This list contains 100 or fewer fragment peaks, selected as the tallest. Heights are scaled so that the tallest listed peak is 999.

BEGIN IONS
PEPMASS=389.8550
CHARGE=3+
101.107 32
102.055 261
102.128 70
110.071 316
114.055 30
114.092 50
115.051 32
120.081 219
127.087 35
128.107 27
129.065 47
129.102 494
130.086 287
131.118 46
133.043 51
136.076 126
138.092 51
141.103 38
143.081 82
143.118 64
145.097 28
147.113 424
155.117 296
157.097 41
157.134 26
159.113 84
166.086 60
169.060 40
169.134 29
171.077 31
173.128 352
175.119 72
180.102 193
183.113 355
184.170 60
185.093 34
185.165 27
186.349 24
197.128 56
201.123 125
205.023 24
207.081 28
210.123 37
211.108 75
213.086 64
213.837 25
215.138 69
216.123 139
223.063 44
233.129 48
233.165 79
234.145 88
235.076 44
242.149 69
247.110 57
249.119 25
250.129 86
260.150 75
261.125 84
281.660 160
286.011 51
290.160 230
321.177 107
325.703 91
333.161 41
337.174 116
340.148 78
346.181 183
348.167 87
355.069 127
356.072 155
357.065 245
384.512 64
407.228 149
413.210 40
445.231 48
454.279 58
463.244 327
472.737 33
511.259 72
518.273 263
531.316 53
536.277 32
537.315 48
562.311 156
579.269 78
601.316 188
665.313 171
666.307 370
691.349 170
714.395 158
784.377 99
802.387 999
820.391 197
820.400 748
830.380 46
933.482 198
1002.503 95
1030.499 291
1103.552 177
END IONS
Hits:
- M[Oxidation]SIEEVC[Carbamidomethyl]RK | 99%
Chemical formula: C46H82N14O17S2
Calculated monoisotopic mass: 1166.5424 Da
Explained intensity: 38%
Observed mass: 1166.543 Da
Matched peaks:
- y1+ +K, 147.113
- y3+ +C[Carbamidomethyl]R, 463.244
- y4+ +V, 562.311
- y4++, 281.660
- y5+ +E, 691.349
- y5++, 346.181
- y6+ +E, 820.400
- y7+ +I, 933.482
- b2+ +M[Oxidation]S, 235.076
- y1-H2O+, 129.102
- y1-NH3+, 130.086
- y3-H2O+, 445.231
- y5-H2O++, 337.174
- y6-H2O+, 802.387
- y8-H2O+, 1002.503
- b2-CH4SO+, 171.077
- a2+, 207.081
- immonium K, 101.107
- immonium E, 102.055
- immonium C(cam), 133.043

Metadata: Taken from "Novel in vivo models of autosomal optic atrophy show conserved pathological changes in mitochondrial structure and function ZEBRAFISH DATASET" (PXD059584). Taxon: Danio rerio. Protease for the digest: trypsin. Instrument: Q Exactive. Peaks come from MaxQuant's processed lists, in which most multiply charged fragments are given as 1+.